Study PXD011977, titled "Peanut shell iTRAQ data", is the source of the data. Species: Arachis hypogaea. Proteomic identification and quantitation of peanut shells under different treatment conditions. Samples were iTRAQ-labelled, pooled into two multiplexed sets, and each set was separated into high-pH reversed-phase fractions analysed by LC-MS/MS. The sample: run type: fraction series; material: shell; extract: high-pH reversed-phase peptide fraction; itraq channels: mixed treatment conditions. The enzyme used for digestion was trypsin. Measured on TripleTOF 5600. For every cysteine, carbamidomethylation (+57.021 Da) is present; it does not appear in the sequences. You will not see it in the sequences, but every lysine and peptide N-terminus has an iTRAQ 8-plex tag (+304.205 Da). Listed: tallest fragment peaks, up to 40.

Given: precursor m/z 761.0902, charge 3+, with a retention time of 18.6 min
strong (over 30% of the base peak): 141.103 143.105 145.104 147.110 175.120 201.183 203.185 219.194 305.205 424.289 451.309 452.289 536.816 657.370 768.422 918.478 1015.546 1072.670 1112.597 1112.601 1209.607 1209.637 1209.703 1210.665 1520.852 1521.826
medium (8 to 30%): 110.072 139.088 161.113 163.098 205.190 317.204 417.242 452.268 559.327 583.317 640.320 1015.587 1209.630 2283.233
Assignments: y1 (175.120) | y3 (417.242) | y8 (918.478) | y9 (1015.546) | y10 (1112.597) | y11 (1209.637) | b1 (452.289) | b2 (583.317) | b4²⁺ (536.816) | a1 (424.289)
Assignment: FMGKPPPATTVEIER
Confidence: 99%
Alternative assignments: none
Mods: only the fixed ones; Chemical formula: C89[13C]14H169N25[15N]2O28S; Calculated monoisotopic mass: 2280.2761 Da; Error: -12.0 ppm; Share of listed intensity explained: 30%; Bonds covered: 8 of 14; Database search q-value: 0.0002; From protein: BZIP domain-containing protein (Ahy_B05g073841, A0A444YX55); Position in protein: 5-19; Neutral mass: 2280.249 Da; Order not shown by the fragments: G3-K4, A8-E12, I13-E14